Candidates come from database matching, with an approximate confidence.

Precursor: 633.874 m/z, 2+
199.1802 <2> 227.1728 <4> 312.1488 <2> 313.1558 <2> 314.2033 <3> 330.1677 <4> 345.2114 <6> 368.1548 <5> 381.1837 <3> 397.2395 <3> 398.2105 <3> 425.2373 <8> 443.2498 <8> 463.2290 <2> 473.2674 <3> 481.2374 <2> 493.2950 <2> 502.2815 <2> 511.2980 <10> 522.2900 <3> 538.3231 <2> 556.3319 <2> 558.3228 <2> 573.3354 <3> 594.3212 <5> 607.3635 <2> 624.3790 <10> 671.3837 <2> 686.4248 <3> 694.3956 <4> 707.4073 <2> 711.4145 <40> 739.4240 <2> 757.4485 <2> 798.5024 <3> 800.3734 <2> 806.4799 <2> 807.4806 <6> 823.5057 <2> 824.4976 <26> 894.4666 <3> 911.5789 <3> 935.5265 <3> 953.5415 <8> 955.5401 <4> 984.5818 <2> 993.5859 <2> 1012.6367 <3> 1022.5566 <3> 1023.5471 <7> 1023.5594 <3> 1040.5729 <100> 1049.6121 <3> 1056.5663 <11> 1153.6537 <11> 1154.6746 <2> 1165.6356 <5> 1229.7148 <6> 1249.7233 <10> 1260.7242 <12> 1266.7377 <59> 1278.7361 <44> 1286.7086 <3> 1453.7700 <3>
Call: LISELSLLNHK
Confidence: firm, 99%
Elemental formula: C57H99N15O17
Theoretical neutral mass: 1265.7343 Da
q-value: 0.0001
Species: Mus musculus
Residues whose order the peaks leave open: N9-K11
Peak assignments:
199.1802 <2>(a2+) 227.1728 <4>(b2+) 312.1488 <2>(?) 313.1558 <2>(?) 314.2033 <3>(b3+) 330.1677 <4>(int(ISE)) 345.2114 <6>(?) 368.1548 <5>(?) 381.1837 <3>(y3-NH3+) 397.2395 <3>(?) 398.2105 <3>(y3+) 425.2373 <8>(b4-H2O+) 443.2498 <8>(b4+) 463.2290 <2>(?) 473.2674 <3>(?) 481.2374 <2>(?) 493.2950 <2>(?) 502.2815 <2>(?) 511.2980 <10>(y4+) 522.2900 <3>(?) 538.3231 <2>(b5-H2O+) 556.3319 <2>(b5+) 558.3228 <2>(?) 573.3354 <3>(?) 594.3212 <5>(?) 607.3635 <2>(y5-NH3+) 624.3790 <10>(y5+) 671.3837 <2>(?) 686.4248 <3>(?) 694.3956 <4>(y6-NH3+) 707.4073 <2>(?) 711.4145 <40>(y6+) 739.4240 <2>(?) 757.4485 <2>(?) 798.5024 <3>(?) 800.3734 <2>(?) 806.4799 <2>(y7-H2O+) 807.4806 <6>(y7-NH3+) 823.5057 <2>(?) 824.4976 <26>(y7+) 894.4666 <3>(?) 911.5789 <3>(?) 935.5265 <3>(y8-H2O+) 953.5415 <8>(y8+) 955.5401 <4>(?) 984.5818 <2>(?) 993.5859 <2>(?) 1012.6367 <3>(?) 1022.5566 <3>(y9-H2O+) 1023.5471 <7>(y9-NH3+) 1023.5594 <3>(y9-H2O+ isotope) 1040.5729 <100>(y9+) 1049.6121 <3>(?) 1056.5663 <11>(?) 1153.6537 <11>(y10+) 1154.6746 <2>(?) 1165.6356 <5>(?) 1229.7148 <6>(?) 1249.7233 <10>(?) 1260.7242 <12>(?) 1266.7377 <59>(prec+) 1278.7361 <44>(?) 1286.7086 <3>(?) 1453.7700 <3>(?)

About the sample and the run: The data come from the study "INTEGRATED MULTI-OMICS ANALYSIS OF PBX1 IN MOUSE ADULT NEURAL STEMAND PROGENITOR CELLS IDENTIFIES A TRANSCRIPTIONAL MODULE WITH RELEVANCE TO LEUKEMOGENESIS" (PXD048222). Derived from Mus musculus. The digest was prepared with trypsin. Analysis was carried out on timsTOF Pro 2. The peak lists were processed by MaxQuant, which moves fragments of known charge to their 1+ m/z.